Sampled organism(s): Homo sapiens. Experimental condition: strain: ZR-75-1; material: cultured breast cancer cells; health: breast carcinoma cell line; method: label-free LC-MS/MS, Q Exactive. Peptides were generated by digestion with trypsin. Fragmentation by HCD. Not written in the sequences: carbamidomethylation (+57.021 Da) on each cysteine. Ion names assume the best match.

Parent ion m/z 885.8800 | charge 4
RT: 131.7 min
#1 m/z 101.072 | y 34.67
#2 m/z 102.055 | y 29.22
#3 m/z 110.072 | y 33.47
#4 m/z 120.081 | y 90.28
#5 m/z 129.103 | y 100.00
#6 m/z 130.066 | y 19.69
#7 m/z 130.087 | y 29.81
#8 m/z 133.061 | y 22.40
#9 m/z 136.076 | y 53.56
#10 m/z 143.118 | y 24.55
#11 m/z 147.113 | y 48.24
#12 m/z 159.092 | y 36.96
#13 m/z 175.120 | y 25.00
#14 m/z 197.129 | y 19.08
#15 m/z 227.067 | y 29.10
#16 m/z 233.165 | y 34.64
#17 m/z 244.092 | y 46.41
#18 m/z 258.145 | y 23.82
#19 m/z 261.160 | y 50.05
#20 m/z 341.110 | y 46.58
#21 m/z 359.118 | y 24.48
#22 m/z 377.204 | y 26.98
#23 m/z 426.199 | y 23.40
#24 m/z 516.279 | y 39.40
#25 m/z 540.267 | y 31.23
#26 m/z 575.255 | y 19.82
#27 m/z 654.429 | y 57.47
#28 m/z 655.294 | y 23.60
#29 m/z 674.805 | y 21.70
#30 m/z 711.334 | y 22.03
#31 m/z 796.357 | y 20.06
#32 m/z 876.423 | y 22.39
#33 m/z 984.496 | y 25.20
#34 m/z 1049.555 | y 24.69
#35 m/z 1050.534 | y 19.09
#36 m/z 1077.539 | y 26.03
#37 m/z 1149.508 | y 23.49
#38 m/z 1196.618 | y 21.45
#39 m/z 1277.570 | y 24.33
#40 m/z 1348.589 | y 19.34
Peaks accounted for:
y1 +K: 147.113
y3 +TE: 377.204
y4 +Y: 540.267
y5 +D: 655.294
y9: 1149.508
y9 2+: 575.255
y11 +GA: 1277.570
y12 2+ +A: 674.805
y14 2+ +GW: 796.357
b3 +EDN: 359.118
y1-H2O: 129.103
y1-NH3: 130.087
y2-H2O: 258.145
b2-H2O: 227.067
b3-H2O: 341.110
b6-H2O: 711.334
a1: 102.055
DQ internal: 244.092
imm Q: 101.072
imm H: 110.072
imm F: 120.081
imm Y: 136.076
imm W: 159.092
What it could be:
- EDNLKEFDQLDQENDDGWAGAHEEVDYTEK picked at isotope +1 [80%]
Observed mass: 3539.491 Da (M+1 peak)